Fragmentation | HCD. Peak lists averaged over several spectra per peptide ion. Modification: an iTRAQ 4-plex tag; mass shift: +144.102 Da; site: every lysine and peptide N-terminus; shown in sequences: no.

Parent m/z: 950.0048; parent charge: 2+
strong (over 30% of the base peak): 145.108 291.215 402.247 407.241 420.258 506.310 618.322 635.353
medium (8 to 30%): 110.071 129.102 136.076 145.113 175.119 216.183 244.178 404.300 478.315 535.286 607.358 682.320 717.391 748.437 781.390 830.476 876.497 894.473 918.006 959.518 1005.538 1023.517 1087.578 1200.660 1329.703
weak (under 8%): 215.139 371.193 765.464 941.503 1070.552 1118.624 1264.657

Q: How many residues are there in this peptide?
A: A total of 13 residues.

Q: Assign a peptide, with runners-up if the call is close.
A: VYVELQELVM(+15.99)DEK, confident

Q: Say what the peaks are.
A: [(136.076, "Imm-Y"), (145.108, "whole tag"), (216.183, "a1"), (244.178, "b1"), (291.215, "y1"), (371.193, "ELQ internal"), (402.247, "y2-H2O"), (407.241, "b2"), (420.258, "y2"), (478.315, "a3"), (506.310, "b3"), (535.286, "y3"), (607.358, "a4"), (618.322, "y4-CH4SO"), (635.353, "b4"), (682.320, "y4"), (717.391, "y5-CH4SO"), (748.437, "b5"), (781.390, "y5"), (830.476, "y6-CH4SO"), (876.497, "b6"), (894.473, "y6"), (918.006, "p-CH4SO^2"), (959.518, "y7-CH4SO"), (1005.538, "b7"), (1023.517, "y7"), (1087.578, "y8-CH4SO"), (1118.624, "b8"), (1200.660, "b9-NH3"), (1264.657, "y9"), (1329.703, "y10-CH4SO")]

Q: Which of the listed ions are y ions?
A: y1, y2, y3, y4, y5, y6, y7 and y9.